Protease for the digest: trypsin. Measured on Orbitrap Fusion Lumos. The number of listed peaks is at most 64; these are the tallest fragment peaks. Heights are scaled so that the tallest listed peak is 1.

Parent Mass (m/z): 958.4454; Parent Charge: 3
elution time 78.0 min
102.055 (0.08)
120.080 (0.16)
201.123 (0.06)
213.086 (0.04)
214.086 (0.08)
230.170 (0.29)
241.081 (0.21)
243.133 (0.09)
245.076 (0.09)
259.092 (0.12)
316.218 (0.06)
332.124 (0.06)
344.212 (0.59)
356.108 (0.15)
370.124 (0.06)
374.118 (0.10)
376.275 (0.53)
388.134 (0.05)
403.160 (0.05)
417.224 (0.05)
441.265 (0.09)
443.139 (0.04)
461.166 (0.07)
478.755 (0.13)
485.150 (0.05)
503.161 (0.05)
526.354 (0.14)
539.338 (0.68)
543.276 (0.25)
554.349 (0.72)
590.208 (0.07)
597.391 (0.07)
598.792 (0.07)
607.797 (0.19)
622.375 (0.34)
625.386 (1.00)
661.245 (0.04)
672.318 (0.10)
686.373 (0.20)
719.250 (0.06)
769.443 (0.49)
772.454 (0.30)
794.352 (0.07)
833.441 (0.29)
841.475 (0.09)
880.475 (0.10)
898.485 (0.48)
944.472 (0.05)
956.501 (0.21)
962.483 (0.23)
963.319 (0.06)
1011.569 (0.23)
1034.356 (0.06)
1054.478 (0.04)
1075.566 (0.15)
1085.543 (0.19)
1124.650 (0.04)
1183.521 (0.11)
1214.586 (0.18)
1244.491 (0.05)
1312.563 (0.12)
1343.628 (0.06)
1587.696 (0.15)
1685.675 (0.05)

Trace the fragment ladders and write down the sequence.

Since the precursor at m/z 958.4454 has charge 3+, its neutral mass is 2872.314 Da.

y series, read from the C-terminus, starting from water plus a proton (19.018):
y1 376.275: +357.257 = K(+229.16)
y2 539.338: +163.063 = Y
y3 686.373: +147.035 = M(+15.99)
y4 833.441: +147.068 = F
y5 962.483: +129.042 = E
y6 1075.566: +113.083 = L/I
Delta mass, final y ion to intact peptide (MH+): 1797.76 = unidentified residues

b series, N-terminal end first, starting from the mass of a proton (1.007):
b1 344.212: +343.205 = N with the terminal +229.16
b2 441.265: +97.053 = P
b3 554.349: +113.084 = L/I
b4 625.386: +71.037 = A
b5 772.454: +147.068 = F
b? 1054.478: +282.024 = unidentified residues
b? 1183.521: +129.043 = E
b? 1312.563: +129.042 = E
b? 1685.675: +373.112 = unidentified residues

b 1685.675 plus y 1075.566 differs from the neutral mass plus two protons by 113.09 = L/I

Result: (tmt)-NPLAF[gap 282.024]EE[gap 373.112]LLEFM(ox)YK(tmt), incomplete where a mass is shown. Read L as L or I.

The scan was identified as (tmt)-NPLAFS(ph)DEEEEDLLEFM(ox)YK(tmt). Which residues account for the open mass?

S(ph)D weighs 282.025, for the gap of 282.024.
EED weighs 373.112, for the gap of 373.112.
Whole peptide: calculated 2872.317 Da, measured 2872.314.

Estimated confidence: 99%
Annotated peaks: 376.275 y1, 539.338 y2, 686.373 y3, 833.441 y4, 417.224 y4(2+), 962.483 y5, 1075.566 y6, 344.212 b1, 441.265 b2, 554.349 b3, 625.386 b4, 772.454 b5, 1054.478 b7, 1183.521 b8, 1312.563 b9, 1685.675 b12, 622.375 y3-CH4SO, 769.443 y4-CH4SO, 898.485 y5-CH4SO, 944.472 y5-H2O, 1011.569 y6-CH4SO, 1124.650 y7-CH4SO, 841.475 b6-H3PO4, 956.501 b7-H3PO4, 1085.543 b8-H3PO4, 1214.586 b9-H3PO4, 1343.628 b10-H3PO4, 1587.696 b12-H3PO4, 316.218 a1, 526.354 a3, 597.391 a4, 241.081 int. EE-H2O, 243.133 int. LE, 245.076 int. DE, 259.092 int. EE, 356.108 int. DEE-H2O, 370.124 int. EEE-H2O, 374.118 int. DEE, 388.134 int. EEE, 503.161 int. DEEE, 102.055 imm. E, 120.080 imm. F, 230.170 intact tag